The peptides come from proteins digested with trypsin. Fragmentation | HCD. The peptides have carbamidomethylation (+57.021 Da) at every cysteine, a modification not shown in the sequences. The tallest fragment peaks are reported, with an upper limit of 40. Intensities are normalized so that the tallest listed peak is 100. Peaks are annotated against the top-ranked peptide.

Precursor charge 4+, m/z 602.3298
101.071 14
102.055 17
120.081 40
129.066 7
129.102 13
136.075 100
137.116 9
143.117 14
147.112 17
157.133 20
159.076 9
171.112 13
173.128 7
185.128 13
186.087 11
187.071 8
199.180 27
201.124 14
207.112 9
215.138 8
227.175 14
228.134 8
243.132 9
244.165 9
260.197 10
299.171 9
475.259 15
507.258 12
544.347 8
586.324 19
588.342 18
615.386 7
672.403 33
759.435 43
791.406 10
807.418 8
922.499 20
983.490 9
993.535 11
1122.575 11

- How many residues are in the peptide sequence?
  Peptide length = 23 residues.

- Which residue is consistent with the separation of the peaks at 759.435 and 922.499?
  The peaks are 163.064 apart, matching tyrosine (Y) with residue mass 163.063.

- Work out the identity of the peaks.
    147.11 y(1) +K
  260.20 y(2) +L
  544.35 y(5) +NGI
  615.39 y(6) +A
  672.40 y(7) +G
  759.44 y(8) +S
  922.50 y(9) +Y
  993.54 y(10) +A
  1122.58 y(11) +E
  227.18 b(2) +II
  475.26 b(4) +TM[Oxidation]
  588.34 b(5) +L
  129.10 y(1)-H2O
  199.18 a(2)
  101.07 int(GA-CO)
  129.07 int(GA)
  143.12 int(GI-CO)
  157.13 int(AI-CO)
  171.11 int(GI)
  173.13 int(SI-CO)
  185.13 int(AI)
  186.09 int(NA)
  201.12 int(SI)
  215.14 int(IT)
  228.13 int(IN)
  243.13 int(IE)
  299.17 int(INA)
  102.06 immonium E
  136.08 immonium Y

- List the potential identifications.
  {"IITM[Oxidation]LPTSINAIEAYSGANGILK": "99%"}

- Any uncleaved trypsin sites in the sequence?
  Zero missed sites.